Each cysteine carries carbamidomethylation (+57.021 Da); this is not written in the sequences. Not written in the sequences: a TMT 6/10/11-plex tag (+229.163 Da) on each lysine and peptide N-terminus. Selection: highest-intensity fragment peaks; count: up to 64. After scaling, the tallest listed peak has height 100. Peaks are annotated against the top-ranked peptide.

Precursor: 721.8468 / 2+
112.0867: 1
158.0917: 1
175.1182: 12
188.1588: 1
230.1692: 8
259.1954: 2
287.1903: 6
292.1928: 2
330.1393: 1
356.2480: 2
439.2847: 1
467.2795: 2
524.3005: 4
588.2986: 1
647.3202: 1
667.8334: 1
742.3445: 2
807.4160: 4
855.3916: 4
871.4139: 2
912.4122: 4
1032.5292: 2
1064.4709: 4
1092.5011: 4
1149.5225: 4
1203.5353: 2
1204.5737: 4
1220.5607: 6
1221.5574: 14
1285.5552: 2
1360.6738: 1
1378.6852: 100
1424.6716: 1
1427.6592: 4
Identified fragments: 112.0867 -> imm. R-17; 158.0917 -> y1-17; 175.1182 -> y1; 230.1692 -> cleaved tag; 259.1954 -> a1; 287.1903 -> b1; 330.1393 -> y3-17; 356.2480 -> a2; 467.2795 -> b3-64; 524.3005 -> b4-64; 588.2986 -> b4; 742.3445 -> y7; 807.4160 -> b7-64; 855.3916 -> y8; 871.4139 -> b7; 912.4122 -> y9; 1032.5292 -> b9-64; 1092.5011 -> y11-64; 1204.5737 -> b11-64
Proposed sequence: GPM(ox)GP(ox)P(ox)GPQGDR - 60% or GP(ox)MGP(ox)P(ox)GPQGDR - 15%

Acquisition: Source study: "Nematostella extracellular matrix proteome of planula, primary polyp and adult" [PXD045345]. Biological source: Nematostella vectensis. Experimental condition: material: decellularized mesoglea (extracellular matrix). Proteolytic enzyme: trypsin. The instrument was Q Exactive.